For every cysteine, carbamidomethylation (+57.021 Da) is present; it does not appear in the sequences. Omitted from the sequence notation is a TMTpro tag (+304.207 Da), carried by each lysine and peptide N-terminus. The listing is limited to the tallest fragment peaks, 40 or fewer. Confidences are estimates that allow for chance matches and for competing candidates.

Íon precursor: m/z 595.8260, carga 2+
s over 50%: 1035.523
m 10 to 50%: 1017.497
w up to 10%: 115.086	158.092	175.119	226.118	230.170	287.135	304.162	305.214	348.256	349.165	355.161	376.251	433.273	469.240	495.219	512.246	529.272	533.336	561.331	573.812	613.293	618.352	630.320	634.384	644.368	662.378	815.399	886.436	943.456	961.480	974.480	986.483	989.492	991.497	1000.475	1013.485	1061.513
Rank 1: AGQTPQER
Match probability: 99%
Modifications: only the fixed ones | Formula: C43[13C]7H84N14[15N]2O17 | Calculated mass: 1189.6376 Da | Precursor error: -0.1 ppm | Intensity explained: 27% | Protein's organism: Mus musculus | Neutral mass: 1189.637 Da
Peak annotations: y1-NH3+ = 158.09; y1+ = 175.12; y2-NH3+ = 287.14; y2+ = 304.16; tag ion = 305.21; a1+ = 348.26; PQE internal = 355.16; b1+ = 376.25; b2+ = 433.27; y4-NH3+ = 512.25; y4+ = 529.27; a3+ = 533.34; b3+ = 561.33; y5-NH3+ = 613.29; y5+ = 630.32; a4+ = 634.38; b4-H2O+ = 644.37; b4+ = 662.38; y7+ = 815.40

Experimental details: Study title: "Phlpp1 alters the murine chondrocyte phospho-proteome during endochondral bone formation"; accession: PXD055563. Sample: Mus musculus. Experimental condition: material: chondrocytes; extract: total protein (unenriched); fraction: 02. Peptides were produced with trypsin as the protease. Instrument | Orbitrap Fusion Lumos.